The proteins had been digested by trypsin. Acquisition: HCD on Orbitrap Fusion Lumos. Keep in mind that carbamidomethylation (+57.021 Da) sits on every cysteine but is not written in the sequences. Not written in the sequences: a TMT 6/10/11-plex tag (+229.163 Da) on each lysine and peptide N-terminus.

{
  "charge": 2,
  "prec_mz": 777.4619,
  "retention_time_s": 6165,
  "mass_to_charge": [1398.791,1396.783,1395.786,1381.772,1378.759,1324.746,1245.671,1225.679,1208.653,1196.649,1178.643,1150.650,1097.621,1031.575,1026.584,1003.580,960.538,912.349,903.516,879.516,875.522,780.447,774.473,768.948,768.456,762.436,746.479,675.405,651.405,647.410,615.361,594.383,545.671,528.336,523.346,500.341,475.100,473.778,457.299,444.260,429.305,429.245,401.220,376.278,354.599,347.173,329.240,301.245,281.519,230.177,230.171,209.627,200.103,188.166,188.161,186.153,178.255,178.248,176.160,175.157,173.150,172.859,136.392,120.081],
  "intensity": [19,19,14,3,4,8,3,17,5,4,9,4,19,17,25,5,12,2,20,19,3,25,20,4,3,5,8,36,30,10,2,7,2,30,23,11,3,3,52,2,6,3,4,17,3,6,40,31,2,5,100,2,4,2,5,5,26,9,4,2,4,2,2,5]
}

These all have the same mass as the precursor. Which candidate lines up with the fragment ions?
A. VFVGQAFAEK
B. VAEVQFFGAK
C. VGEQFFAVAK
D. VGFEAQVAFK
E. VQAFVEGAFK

Choice E (VQAFVEGAFK). b and y ion matches: 4 for A, 6 for B, 4 for C, 8 for D and 18 for E.

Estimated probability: 99%
What each peak is: [(120.081, "immonium F"), (200.103, "int QA"), (230.171, "intact tag"), (301.245, "a1"), (329.240, "b1"), (347.173, "int QAF"), (376.278, "y1"), (429.305, "a2"), (457.299, "b2"), (500.341, "a3"), (523.346, "y2"), (528.336, "b3"), (594.383, "y3"), (647.410, "a4"), (651.405, "y4"), (675.405, "b4"), (746.479, "a5"), (762.436, "y5-H2O"), (768.456, "parent-H2O++"), (768.948, "parent-NH3++"), (774.473, "b5"), (780.447, "y5"), (875.522, "a6"), (879.516, "y6"), (903.516, "b6"), (960.538, "b7"), (1003.580, "a8"), (1026.584, "y7"), (1031.575, "b8"), (1097.621, "y8"), (1150.650, "a9"), (1178.643, "b9"), (1208.653, "y9-NH3"), (1225.679, "y9")]